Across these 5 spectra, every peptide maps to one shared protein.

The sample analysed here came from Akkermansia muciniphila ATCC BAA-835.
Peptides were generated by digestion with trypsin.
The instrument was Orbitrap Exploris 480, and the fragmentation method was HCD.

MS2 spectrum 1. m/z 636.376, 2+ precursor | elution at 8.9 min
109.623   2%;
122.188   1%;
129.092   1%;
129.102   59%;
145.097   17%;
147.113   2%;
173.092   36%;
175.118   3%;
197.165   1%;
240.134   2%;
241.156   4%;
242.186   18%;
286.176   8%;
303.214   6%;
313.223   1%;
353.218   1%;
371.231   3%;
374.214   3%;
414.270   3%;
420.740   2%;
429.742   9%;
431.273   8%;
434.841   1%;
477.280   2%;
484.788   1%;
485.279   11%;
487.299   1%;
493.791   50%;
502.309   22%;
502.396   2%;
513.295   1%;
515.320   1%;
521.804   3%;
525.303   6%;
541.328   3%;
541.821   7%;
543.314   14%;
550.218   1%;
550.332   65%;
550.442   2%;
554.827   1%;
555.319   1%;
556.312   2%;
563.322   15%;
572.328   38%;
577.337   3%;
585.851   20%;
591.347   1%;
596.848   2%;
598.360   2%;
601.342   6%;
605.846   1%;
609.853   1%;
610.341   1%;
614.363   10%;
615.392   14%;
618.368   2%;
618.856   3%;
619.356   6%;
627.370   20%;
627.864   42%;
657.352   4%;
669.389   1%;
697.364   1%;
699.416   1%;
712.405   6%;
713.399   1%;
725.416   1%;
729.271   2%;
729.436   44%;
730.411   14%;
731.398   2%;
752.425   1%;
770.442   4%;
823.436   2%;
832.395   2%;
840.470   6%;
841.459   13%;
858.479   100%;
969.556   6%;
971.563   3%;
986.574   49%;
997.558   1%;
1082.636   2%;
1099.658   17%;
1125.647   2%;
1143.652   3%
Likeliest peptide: TALKENLAQRK (0.99)
Fragment matches: 147.113: y1, 303.214: y2, 431.273: y3, 502.309: y4, 615.392: y5, 729.436: y6, 858.479: y7, 429.742: y7(2+), 986.574: y8, 493.791: y8(2+), 1099.658: y9, 550.332: y9(2+), 585.851: y10(2+), 173.092: b2, 286.176: b3, 414.270: b4, 543.314: b5, 657.352: b6, 770.442: b7, 1125.647: b10, 563.322: b10(2+), 129.102: y1-18, 712.405: y6-17, 840.470: y7-18, 841.459: y7-17, 420.740: y7-18(2+), 969.556: y8-17, 484.788: y8-18(2+), 1082.636: y9-17, 541.328: y9-18(2+), 541.821: y9-17(2+), 577.337: y10-17(2+), 525.303: b5-18, 752.425: b7-18, 145.097: a2, 515.320: a5, 627.370: p-18(2+), 627.864: p-17(2+), 242.186: internal-LK, 313.223: internal-ALK, 353.218: internal-LKE-18, 371.231: internal-LKE

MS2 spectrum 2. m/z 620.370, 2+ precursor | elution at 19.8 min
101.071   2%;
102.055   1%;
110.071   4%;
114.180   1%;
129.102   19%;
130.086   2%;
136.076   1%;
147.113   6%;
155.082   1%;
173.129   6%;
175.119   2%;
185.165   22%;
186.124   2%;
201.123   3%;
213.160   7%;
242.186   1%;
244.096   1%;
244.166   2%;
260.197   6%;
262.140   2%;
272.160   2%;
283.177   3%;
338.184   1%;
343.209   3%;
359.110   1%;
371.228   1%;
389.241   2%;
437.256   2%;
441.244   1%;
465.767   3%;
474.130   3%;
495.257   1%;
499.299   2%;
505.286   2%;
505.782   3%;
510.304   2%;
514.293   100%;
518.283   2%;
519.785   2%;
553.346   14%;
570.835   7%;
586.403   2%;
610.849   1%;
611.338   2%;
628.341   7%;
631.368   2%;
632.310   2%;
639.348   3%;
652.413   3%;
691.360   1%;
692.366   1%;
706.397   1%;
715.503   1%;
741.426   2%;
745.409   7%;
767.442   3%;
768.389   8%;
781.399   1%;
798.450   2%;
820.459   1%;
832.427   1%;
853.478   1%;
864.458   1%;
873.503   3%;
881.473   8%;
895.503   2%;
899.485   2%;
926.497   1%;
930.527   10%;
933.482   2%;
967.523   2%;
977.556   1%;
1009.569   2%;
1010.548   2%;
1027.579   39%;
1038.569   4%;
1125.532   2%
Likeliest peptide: VLPGKNLEELK (0.99)
Fragment matches: 147.113: y1, 260.197: y2, 389.241: y3, 518.283: y4, 631.368: y5, 745.409: y6, 873.503: y7, 437.256: y7(2+), 930.527: y8, 465.767: y8(2+), 1027.579: y9, 514.293: y9(2+), 570.835: y10(2+), 213.160: b2, 129.102: y1-18, 130.086: y1-17, 242.186: y2-18, 371.228: y3-18, 1009.569: y9-18, 1010.548: y9-17, 505.286: y9-18(2+), 505.782: y9-17(2+), 185.165: a2, 155.082: internal-PG, 186.124: internal-GK, 283.177: internal-PGK, 510.304: internal-PGKNL, 639.348: internal-PGKNLE, 102.055: imm. E
Likely interfering peptide: RLSAAELGQTSIHYQGK, 3+, precursor 620.33. Ions: 495.257: y4, 499.299: b5, 628.341: b6, 741.426: b7, 798.450: b8, 832.427: y7, 933.482: y8

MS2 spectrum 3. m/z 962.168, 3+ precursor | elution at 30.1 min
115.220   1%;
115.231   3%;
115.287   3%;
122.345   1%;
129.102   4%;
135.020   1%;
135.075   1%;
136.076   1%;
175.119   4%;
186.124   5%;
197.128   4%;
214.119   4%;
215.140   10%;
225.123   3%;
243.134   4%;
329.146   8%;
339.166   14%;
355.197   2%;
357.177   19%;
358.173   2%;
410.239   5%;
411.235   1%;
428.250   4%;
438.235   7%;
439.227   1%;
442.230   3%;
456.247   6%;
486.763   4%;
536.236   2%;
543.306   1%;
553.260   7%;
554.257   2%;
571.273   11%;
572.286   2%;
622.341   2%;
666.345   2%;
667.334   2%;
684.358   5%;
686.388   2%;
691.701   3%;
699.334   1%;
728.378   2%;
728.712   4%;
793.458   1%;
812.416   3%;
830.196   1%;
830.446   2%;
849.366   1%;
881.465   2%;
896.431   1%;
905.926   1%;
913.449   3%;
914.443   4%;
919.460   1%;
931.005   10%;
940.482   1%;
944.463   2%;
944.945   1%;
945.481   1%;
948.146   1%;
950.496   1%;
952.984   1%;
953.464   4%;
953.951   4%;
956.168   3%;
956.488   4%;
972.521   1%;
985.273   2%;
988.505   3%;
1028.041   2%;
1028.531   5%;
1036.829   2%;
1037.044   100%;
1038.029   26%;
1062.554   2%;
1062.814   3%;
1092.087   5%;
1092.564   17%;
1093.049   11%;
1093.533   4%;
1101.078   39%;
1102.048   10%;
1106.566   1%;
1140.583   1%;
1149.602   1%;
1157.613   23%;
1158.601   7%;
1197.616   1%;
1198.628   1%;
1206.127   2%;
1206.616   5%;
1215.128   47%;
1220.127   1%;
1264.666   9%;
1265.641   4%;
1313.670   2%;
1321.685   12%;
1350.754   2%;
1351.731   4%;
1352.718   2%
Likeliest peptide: EINVDIQPDCTATLKASIPAETTAARR (0.99)
Fragment matches: 175.119: y1, 438.235: y8(2+), 972.521: y9, 486.763: y9(2+), 543.306: y10(2+), 622.341: y12(2+), 686.388: y13(2+), 793.458: y15(2+), 931.005: y18(2+), 988.505: y19(2+), 1037.044: y20(2+), 1101.078: y21(2+), 1157.613: y22(2+), 1215.128: y23(2+), 1264.666: y24(2+), 1321.685: y25(2+), 243.134: b2, 357.177: b3, 456.247: b4, 571.273: b5, 684.358: b6, 812.416: b7, 1206.616: b23(2+), 1028.041: y20-18(2+), 1028.531: y20-17(2+), 1092.564: y21-17(2+), 1206.127: y23-18(2+), 225.123: b2-18, 339.166: b3-18, 553.260: b5-18, 666.345: b6-18, 667.334: b6-17, 215.140: a2, 428.250: a4, 956.168: p-18(3+), 956.488: p-17(3+), 186.124: internal-NV-28, 214.119: internal-NV, 329.146: internal-NVD, 442.230: internal-INVD

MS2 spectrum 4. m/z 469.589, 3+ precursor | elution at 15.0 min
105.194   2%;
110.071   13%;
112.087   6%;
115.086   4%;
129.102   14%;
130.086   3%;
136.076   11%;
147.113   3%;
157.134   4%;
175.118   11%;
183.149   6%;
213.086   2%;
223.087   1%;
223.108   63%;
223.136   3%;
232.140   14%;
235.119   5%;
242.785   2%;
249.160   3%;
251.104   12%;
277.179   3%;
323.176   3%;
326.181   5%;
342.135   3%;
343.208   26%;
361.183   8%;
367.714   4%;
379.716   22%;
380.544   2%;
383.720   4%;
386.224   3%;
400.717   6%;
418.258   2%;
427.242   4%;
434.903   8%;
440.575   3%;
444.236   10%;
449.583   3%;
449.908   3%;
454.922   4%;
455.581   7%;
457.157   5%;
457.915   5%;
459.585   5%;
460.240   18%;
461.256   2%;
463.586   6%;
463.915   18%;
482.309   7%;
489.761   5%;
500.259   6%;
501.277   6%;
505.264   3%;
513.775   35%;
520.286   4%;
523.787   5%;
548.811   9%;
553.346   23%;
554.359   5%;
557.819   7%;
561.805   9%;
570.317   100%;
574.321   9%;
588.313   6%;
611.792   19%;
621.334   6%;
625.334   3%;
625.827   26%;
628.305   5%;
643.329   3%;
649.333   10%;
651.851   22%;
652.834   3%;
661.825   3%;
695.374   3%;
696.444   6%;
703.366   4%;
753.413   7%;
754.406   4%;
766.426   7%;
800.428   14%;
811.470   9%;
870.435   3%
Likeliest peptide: SYIRELQREGR (0.99)
Fragment matches: 175.118: y1, 232.140: y2, 361.183: y3, 323.176: y5(2+), 379.716: y6(2+), 444.236: y7(2+), 386.224: y9(3+), 440.575: y10(3+), 251.104: b2, 520.286: b4, 649.333: b5, 523.787: b8(2+), 588.313: b9(2+), 500.259: y4-17, 628.305: y5-17, 870.435: y7-17, 513.775: y8-17(2+), 570.317: y9-17(2+), 651.851: y10-17(2+), 223.108: a2, 621.334: a5, 463.586: p-18(3+), 463.915: p-17(3+), 112.087: imm. R-17, 136.076: imm. Y

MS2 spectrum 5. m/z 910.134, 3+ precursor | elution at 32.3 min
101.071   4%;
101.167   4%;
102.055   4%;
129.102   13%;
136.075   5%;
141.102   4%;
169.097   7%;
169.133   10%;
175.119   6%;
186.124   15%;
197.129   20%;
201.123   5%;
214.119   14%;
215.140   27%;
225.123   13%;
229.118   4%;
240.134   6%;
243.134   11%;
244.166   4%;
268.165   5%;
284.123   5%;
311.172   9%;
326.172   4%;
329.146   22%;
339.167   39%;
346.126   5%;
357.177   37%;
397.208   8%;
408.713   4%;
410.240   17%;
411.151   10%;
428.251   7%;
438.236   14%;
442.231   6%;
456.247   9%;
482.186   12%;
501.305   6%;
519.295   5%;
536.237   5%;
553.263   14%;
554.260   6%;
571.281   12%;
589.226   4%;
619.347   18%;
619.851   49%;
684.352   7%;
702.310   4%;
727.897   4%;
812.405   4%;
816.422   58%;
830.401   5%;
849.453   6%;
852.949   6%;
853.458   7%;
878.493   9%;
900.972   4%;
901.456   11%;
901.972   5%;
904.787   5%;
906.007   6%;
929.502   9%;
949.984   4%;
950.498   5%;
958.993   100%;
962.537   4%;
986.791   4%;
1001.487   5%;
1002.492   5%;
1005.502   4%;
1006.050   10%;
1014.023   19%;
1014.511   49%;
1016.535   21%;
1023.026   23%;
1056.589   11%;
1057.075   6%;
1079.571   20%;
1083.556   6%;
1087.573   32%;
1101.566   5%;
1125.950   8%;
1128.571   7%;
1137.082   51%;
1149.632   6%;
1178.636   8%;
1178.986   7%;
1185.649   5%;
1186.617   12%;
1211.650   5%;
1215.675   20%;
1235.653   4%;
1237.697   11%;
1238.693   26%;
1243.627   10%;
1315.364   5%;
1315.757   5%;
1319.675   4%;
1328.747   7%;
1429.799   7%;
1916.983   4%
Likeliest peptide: EINVDIQPDCTATLKASIPAETTAAR (0.99)
Fragment matches: 175.119: y1, 519.295: y5, 816.422: y8, 408.713: y8(2+), 929.502: y9, 1016.535: y10, 1087.573: y11, 1215.675: y12, 1328.747: y13, 1429.799: y14, 852.949: y17(2+), 1916.983: y19, 958.993: y19(2+), 1023.026: y20(2+), 1079.571: y21(2+), 1137.082: y22(2+), 1186.617: y23(2+), 1243.627: y24(2+), 243.134: b2, 357.177: b3, 456.247: b4, 571.281: b5, 684.352: b6, 812.405: b7, 1005.502: b19(2+), 901.456: y18-18(2+), 949.984: y19-18(2+), 1014.023: y20-18(2+), 1014.511: y20-17(2+), 1128.571: y22-17(2+), 225.123: b2-18, 339.167: b3-18, 438.236: b4-18, 553.263: b5-18, 102.055: a1, 215.140: a2, 428.251: a4, 141.102: internal-PA-28, 169.097: internal-PA, 186.124: internal-NV-28, 201.123: internal-SI, 214.119: internal-NV, 229.118: internal-DI, 329.146: internal-NVD, 442.231: internal-INVD, 589.226: internal-PDCTAT, 101.071: imm. Q, 853.458: y17(2+) iso1

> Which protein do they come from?
Trigger factor (tig, B2UQZ3).

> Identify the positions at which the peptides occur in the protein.
EINVDIQPDCTATLKASIPAETTAAR (2-27), EINVDIQPDCTATLKASIPAETTAARR (2-28), VLPGKNLEELK (265-275), TALKENLAQRK (276-286), SYIRELQREGR (398-408).

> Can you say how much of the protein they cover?
Coverage 14% (60/436 residues).